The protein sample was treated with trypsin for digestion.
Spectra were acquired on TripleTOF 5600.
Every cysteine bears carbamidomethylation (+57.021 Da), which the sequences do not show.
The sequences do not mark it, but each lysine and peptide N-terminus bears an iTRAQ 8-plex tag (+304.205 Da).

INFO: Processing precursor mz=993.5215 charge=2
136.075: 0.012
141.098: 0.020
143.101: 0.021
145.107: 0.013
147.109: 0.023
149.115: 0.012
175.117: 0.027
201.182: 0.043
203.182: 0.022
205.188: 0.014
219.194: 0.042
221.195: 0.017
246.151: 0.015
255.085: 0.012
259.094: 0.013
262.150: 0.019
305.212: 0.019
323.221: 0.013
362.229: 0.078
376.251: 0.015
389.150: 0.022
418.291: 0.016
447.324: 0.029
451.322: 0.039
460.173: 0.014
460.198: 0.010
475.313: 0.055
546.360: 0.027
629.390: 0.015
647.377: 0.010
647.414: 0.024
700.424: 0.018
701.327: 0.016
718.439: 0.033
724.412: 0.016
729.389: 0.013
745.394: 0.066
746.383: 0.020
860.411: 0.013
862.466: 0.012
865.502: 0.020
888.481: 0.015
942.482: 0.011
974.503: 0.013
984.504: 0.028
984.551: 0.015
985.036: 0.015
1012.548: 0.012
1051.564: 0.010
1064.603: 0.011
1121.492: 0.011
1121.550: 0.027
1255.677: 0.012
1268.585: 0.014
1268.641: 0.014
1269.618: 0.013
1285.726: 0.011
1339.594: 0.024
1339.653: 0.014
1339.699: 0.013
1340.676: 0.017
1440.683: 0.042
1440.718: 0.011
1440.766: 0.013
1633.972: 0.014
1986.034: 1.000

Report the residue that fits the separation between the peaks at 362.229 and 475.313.
The residue mass of leucine or isoleucine (L/I) is 113.084, which matches the gap of 113.084.

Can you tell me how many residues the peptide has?
Its length is 16 residues.

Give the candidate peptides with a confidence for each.
GLATAFFNDNNASLAR, 99%

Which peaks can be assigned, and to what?
1986.034 prec+
362.229 b1+
745.394 y7+
475.313 b2+
1440.683 y13+
718.439 b5+
447.324 a2+
984.504 prec-H2O++
175.117 y1+
1121.550 y10+
546.360 b3+
647.414 b4+
865.502 b6+
305.212 whole tag
700.424 b5-H2O+
246.151 y2+
629.390 b4-H2O+
1268.585 y11+
1339.653 y12+
860.411 y8+

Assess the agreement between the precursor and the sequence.
The calculated m/z is 993.5209, so the error is +0.6 ppm.

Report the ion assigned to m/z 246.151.
Identity of m/z 246.151: y2+ - the last 2 residues (AR), charge 1+.